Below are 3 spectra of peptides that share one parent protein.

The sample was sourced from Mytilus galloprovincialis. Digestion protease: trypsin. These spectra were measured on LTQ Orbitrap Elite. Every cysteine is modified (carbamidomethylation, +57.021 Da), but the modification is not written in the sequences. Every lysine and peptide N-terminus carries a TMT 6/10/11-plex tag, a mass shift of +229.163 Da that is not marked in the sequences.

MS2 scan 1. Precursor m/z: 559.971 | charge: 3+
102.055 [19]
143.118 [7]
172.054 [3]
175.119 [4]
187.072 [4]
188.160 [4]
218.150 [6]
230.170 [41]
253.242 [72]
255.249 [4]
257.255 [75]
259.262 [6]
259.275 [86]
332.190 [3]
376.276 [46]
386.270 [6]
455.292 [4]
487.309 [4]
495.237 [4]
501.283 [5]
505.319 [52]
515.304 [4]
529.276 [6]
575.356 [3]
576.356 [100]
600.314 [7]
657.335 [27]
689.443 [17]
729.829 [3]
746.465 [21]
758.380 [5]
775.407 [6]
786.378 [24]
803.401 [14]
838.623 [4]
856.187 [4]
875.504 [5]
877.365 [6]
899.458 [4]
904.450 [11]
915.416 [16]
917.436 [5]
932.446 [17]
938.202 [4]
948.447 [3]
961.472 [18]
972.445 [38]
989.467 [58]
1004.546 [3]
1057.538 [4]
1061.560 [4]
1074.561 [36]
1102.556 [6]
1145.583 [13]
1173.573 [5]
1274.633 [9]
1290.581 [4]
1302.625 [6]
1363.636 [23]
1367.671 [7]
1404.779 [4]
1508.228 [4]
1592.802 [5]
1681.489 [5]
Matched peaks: 376.276 is y1, 505.319 is y2, 576.356 is y3, 689.443 is y4, 746.465 is y5, 875.504 is y6, 1004.546 is y7, 1061.560 is y8, 386.270 is b1, 803.401 is b5, 932.446 is b6, 989.467 is b7, 495.237 is b7^2, 1102.556 is b8, 1173.573 is b9, 1302.625 is b10, 487.309 is y2-H2O, 1274.633 is y10-H2O, 529.276 is b2-NH3, 600.314 is b3-NH3, 657.335 is b4-NH3, 786.378 is b5-NH3, 915.416 is b6-NH3, 972.445 is b7-NH3, 775.407 is a5, 904.450 is a6, 961.472 is a7, 1074.561 is a8, 187.072 is internal GE, 102.055 is Imm-E, 230.170 is tag ion
Putative peptide: RCAGEEGIAEK
Assignment confidence: 99%
Alternative assignments: none found

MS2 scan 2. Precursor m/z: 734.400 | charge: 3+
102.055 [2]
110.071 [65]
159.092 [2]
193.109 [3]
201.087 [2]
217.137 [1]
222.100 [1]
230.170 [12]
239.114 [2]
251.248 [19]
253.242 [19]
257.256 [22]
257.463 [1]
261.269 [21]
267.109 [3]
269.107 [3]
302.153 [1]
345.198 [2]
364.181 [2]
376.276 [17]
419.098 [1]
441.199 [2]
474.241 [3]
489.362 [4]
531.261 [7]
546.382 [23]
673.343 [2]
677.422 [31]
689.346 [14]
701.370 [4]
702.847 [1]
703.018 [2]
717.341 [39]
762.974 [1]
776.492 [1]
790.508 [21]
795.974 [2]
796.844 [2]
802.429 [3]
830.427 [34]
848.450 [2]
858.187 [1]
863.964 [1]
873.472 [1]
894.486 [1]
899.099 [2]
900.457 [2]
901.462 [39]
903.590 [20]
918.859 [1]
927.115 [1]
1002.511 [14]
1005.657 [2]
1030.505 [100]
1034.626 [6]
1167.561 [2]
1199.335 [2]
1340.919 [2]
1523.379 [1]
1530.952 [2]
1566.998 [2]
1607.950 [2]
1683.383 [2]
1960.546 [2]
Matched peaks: 376.276 is y1, 489.362 is y2, 546.382 is y3, 677.422 is y4, 790.508 is y5, 903.590 is y6, 1034.626 is y7, 345.198 is b1, 474.241 is b2, 531.261 is b3, 717.341 is b4, 830.427 is b5, 901.462 is b6, 1030.505 is b7, 1167.561 is b8, 689.346 is a4, 802.429 is a5, 873.472 is a6, 1002.511 is a7, 201.087 is internal AE, 239.114 is internal EH-CO, 267.109 is internal EH, 269.107 is internal HM, 302.153 is internal IMG, 102.055 is Imm-E, 110.071 is Imm-H, 159.092 is Imm-W, 230.170 is tag ion
Putative peptide: DEGWLAEHMLIMGLK
Assignment confidence: 99%
Alternative assignments: none found

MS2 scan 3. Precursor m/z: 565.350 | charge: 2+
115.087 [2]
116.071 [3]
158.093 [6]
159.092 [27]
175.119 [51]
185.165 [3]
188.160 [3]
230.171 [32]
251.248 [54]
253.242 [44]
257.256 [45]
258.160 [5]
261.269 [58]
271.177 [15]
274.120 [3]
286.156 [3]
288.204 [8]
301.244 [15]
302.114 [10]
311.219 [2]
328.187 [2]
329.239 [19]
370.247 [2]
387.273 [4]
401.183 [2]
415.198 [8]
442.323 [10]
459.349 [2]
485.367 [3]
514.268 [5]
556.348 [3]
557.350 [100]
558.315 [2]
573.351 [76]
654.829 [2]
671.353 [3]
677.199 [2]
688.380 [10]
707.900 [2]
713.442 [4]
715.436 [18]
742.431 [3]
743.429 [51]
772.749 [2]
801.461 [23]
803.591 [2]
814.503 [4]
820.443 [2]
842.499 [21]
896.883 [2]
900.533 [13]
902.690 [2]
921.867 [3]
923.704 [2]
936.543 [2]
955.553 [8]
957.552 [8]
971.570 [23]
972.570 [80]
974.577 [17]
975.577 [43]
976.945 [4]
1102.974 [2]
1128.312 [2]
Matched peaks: 175.119 is y1, 288.204 is y2, 387.273 is y3, 573.351 is y4, 688.380 is y5, 801.461 is y6, 329.239 is b1, 442.323 is b2, 557.350 is b3, 743.429 is b4, 842.499 is b5, 158.093 is y1-NH3, 271.177 is y2-NH3, 370.247 is y3-NH3, 671.353 is y5-NH3, 301.244 is a1, 715.436 is a4, 814.503 is a5, 556.348 is precursor-H2O^2, 258.160 is internal WV-CO, 274.120 is internal DW-CO, 286.156 is internal WV, 302.114 is internal DW, 401.183 is internal DWV, 415.198 is internal LDW, 514.268 is internal LDWV, 159.092 is Imm-W, 230.171 is tag ion
Putative peptide: VLDWVLR
Assignment confidence: 99%
Alternative assignments: none found

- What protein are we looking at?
  phosphoenolpyruvate carboxykinase (GTP) (MGAL_10B018446, A0A8B6CG53).

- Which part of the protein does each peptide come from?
  DEGWLAEHMLIMGLK (279-293), VLDWVLR (558-564), RCAGEEGIAEK (565-575).

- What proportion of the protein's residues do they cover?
  The peptides include 33 of the 646 residues of the protein (5%).